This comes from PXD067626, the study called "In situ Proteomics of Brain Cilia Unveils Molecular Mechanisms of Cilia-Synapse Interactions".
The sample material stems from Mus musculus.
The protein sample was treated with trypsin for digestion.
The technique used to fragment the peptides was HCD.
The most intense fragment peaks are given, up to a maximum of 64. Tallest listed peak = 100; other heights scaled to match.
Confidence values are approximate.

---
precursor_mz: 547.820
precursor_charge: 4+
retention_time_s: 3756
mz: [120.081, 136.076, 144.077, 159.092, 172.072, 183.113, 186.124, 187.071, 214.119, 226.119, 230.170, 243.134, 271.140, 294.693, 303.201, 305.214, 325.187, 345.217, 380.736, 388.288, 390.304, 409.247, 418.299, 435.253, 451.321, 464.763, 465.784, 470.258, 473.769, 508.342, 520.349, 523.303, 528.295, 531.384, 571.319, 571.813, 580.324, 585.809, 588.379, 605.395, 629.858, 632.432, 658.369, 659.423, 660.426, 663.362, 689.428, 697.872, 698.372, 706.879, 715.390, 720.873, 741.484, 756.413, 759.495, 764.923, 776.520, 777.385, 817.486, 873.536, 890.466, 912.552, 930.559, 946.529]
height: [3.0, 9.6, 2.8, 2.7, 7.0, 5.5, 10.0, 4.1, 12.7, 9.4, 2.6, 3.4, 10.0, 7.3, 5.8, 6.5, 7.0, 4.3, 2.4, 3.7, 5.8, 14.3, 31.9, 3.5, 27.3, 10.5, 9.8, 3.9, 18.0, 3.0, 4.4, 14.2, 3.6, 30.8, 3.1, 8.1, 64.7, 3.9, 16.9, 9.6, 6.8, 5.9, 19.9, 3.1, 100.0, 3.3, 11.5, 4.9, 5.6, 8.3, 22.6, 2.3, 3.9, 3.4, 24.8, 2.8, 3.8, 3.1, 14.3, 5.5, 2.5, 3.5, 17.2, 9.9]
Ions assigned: 144.077 -> internal-NG-CO, 172.072 -> internal-NG, 186.124 -> internal-VN-CO, 187.071 -> internal-EG, 214.119 -> internal-VN, 243.134 -> internal-LE, 271.140 -> internal-VNG, 294.693 -> y2^2, 305.214 -> whole tag, 345.217 -> y3^2, 380.736 -> y4^2, 390.304 -> a1, 409.247 -> y5^2, 418.299 -> b1, 451.321 -> y1, 464.763 -> y6-H2O^2, 473.769 -> y6^2, 523.303 -> y7^2, 531.384 -> b2, 571.319 -> y8-H2O^2, 571.813 -> y8-NH3^2, 580.324 -> y8^2, 588.379 -> y2, 629.858 -> y9^2, 632.432 -> a3, 658.369 -> y10^2, 660.426 -> b3, 689.428 -> y3, 706.879 -> y11-NH3^2, 715.390 -> y11^2, 741.484 -> b4-H2O, 756.413 -> y12-NH3^2, 759.495 -> b4, 764.923 -> y12^2, 817.486 -> y5, 873.536 -> b5, 912.552 -> b6-H2O, 930.559 -> b6, 946.529 -> y6
Likeliest peptide: [TMTpro]-ILEVNGVNVEGATHK[TMTpro] (near certain, 99%)
Bond coverage: 14 of 14
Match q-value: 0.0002
From protein: Sorting nexin-27 (Snx27, Q3UHD6)
Protein positions: 99-113
Protein's organism: Mus musculus
Precursor neutral mass: 2187.251 Da
Residues whose order the peaks leave open: none